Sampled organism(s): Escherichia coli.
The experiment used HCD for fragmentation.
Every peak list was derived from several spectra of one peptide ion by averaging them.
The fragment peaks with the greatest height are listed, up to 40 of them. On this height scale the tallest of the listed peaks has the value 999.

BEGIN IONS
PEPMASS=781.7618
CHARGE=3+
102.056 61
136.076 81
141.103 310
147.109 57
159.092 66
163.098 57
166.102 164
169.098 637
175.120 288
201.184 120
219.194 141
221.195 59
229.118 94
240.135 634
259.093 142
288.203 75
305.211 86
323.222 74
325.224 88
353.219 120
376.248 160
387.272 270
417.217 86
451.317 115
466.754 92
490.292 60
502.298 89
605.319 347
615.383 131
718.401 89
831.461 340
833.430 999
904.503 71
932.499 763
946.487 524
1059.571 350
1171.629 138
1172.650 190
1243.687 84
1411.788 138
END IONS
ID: [iTRAQ8plex]-ANDIDVPAALIDSEIDVLR
Reliability: 99%
Mods: an iTRAQ 8-plex tag on the N-terminus; Elemental formula: C95[13C]7H171N26[15N]O35; Backbone bonds with an ion: 16 of 18; From protein: Trigger factor (tig, P0A850); Position in protein: 297-315; Order not shown by the fragments: P7-A8, S13-E14
Matched peaks:
102.06 → imm E
141.10 → int. PA-CO
169.10 → int. PA
175.12 → y1
229.12 → int. DI
240.14 → int. PAA
288.20 → y2
305.21 → intact tag
353.22 → int. PAAL
376.25 → b1
387.27 → y3
490.29 → b2
502.30 → y4
605.32 → b3
615.38 → y5
718.40 → b4
831.46 → y7
833.43 → b5
904.50 → a6
932.50 → b6
946.49 → y8
1059.57 → y9
1171.63 → b9
1172.65 → y10
1243.69 → y11
1411.79 → y13